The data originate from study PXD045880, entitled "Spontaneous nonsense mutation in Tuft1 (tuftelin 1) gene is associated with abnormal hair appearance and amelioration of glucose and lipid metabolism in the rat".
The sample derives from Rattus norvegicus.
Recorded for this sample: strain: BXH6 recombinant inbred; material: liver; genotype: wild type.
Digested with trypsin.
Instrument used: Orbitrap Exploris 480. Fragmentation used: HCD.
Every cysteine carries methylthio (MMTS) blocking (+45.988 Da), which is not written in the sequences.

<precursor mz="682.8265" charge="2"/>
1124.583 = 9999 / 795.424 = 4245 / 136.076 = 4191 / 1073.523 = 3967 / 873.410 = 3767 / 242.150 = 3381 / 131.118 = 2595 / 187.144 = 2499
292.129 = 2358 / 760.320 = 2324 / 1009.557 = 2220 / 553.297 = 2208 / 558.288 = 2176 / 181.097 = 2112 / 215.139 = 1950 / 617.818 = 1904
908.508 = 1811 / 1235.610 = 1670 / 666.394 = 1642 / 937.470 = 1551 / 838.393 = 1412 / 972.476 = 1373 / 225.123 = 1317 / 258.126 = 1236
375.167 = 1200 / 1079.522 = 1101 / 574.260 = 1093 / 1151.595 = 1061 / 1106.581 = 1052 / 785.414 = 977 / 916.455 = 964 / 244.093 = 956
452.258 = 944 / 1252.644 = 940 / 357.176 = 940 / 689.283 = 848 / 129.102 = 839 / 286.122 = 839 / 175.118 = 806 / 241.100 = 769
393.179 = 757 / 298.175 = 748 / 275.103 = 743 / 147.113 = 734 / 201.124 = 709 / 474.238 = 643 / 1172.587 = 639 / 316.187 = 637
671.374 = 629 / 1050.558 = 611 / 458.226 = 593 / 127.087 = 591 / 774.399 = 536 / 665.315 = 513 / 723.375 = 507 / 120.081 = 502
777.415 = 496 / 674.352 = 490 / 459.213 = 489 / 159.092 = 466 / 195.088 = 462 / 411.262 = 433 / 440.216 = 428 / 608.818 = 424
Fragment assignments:
* 136.08 = Y immonium
* 175.12 = y1
* 275.10 = b2-17
* 292.13 = b2
* 375.17 = b3-18
* 393.18 = b3
* 474.24 = b4-18
* 574.26 = y4
* 689.28 = y5
* 760.32 = y6
* 873.41 = y7
* 972.48 = y8
* 1073.52 = y9
Top candidate: YQTVIADICHR
Confidence in the match: 0.99
Calculated mass: 1363.6377 Da
Error: +0.6 ppm
Explained intensity: 26%
Cleavages seen: 7 of 10
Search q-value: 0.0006
Likely co-fragmented peptide: IQDTIEITGTFK (2+), giving y1 147.11, b2 242.15, b3 357.18, b4 458.23, y5 553.30, y7 795.42, y8 908.51, y9 1009.56, y10 1124.58, y11 1252.64